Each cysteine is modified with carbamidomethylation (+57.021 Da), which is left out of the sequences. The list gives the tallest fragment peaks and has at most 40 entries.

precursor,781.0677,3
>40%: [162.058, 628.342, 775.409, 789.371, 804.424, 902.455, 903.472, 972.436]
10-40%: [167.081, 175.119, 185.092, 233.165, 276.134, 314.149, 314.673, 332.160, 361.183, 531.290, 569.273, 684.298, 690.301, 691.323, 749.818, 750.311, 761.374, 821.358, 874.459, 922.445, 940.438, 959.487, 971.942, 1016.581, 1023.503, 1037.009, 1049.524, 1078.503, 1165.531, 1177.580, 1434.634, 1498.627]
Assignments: y1 175.12, y3 361.18, y5 531.29, y6 628.34, y6++ 314.67, y7 775.41, y8 922.45, y9 1023.50, y20++ 1049.52, b7 804.42, b9 1016.58, y18-H2O++ 902.46
Best match: KDLYGNIVLSGGTTM[+15.9949]FPGIGER 0.90
Theoretical neutral mass: 2340.1784 Da | Explained intensity: 37% | Protein match: Actin (ACT1, D7FQK6) | Protein positions: 292-313 | Protein's organism: Ectocarpus siliculosus | Neutral mass: 2340.181 Da | Residues whose order the peaks leave open: K1-D2, L3-I7, V8-L9, S10-T13, G18-I19, G20-E21

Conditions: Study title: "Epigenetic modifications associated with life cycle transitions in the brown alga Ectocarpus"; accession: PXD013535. Taxon: Ectocarpus siliculosus. Conditions of this sample: strain: Ec32; material: histones from isolated nuclei; extract: acid-extracted histones, SDS-PAGE gel band, protease digest. Proteins were cut into peptides with trypsin. Tandem mass spectra were obtained on Q Exactive HF-X by means of HCD fragmentation.